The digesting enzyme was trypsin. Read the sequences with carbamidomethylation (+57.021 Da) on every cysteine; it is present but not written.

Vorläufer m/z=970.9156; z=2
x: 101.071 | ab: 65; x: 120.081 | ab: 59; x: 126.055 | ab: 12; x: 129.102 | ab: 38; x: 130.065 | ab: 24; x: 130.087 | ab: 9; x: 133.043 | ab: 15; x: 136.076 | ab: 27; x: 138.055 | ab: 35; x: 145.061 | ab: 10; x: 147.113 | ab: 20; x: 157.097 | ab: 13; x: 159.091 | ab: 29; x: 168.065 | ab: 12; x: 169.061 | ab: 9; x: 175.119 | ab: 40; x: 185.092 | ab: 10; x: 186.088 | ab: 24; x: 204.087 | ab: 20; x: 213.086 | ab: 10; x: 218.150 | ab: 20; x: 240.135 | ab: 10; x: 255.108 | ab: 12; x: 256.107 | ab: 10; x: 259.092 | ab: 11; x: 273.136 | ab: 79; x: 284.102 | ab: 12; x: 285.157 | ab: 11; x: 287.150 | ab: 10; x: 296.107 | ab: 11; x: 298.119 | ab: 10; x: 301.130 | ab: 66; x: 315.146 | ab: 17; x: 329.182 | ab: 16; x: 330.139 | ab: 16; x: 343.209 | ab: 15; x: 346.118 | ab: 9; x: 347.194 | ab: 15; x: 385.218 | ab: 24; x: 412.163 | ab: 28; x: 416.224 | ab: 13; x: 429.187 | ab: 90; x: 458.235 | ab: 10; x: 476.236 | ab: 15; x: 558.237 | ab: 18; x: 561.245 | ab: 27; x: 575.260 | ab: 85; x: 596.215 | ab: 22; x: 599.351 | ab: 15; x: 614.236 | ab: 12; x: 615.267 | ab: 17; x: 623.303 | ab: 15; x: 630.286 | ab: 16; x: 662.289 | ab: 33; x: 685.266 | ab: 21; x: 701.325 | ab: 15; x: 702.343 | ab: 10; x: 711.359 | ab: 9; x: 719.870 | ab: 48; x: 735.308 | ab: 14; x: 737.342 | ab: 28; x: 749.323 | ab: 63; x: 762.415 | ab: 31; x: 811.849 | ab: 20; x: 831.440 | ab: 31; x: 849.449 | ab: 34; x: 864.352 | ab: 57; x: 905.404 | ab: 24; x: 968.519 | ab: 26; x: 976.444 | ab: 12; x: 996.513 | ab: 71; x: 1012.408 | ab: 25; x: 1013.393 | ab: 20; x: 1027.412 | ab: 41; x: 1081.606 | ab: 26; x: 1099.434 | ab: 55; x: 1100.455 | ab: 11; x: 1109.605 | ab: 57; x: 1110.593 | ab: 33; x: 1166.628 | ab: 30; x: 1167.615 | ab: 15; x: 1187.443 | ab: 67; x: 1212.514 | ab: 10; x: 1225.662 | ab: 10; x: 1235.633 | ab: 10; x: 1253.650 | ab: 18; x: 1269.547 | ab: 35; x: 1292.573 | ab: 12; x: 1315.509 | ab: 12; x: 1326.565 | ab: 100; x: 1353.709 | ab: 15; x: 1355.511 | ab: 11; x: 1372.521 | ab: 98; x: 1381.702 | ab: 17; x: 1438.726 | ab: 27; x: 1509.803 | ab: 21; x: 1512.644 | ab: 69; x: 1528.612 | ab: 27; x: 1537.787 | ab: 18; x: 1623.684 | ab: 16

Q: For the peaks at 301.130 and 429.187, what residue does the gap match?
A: They sit 128.057 apart, and that matches glutamine (Q) (residue mass 128.059).

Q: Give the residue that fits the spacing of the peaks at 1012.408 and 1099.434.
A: The interval measures 87.026 and matches serine (S), residue mass 87.032.

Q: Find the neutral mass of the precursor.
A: Neutral mass = 2 × (m/z − 1.00728) = 1939.817 Da.

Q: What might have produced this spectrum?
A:
1) NWQWGGLSCDNFEEAK, probability 0.99

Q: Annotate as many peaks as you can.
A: y1 = 147.113, y2 = 218.150, y3 = 347.194, y4 = 476.236, y5 = 623.303, y6 = 737.342, y8 = 1012.408, y9 = 1099.434, y10 = 1212.514, y11 = 1269.547, y12 = 1326.565, y13 = 1512.644, b2 = 301.130, b3 = 429.187, b4 = 615.267, y1-H2O = 129.102, y1-NH3 = 130.087, y3-H2O = 329.182, y14-NH3 = 1623.684, y14-H2O++ = 811.849, b2-NH3 = 284.102, b3-NH3 = 412.163, b10-NH3 = 1187.443, a2 = 273.136, Q immonium = 101.071, F immonium = 120.081, C(cam) immonium = 133.043, W immonium = 159.091

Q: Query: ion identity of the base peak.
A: The ion at m/z 1326.565 is y12, corresponding to the last 12 residues (GGLSCDNFEEAK), charge 1+.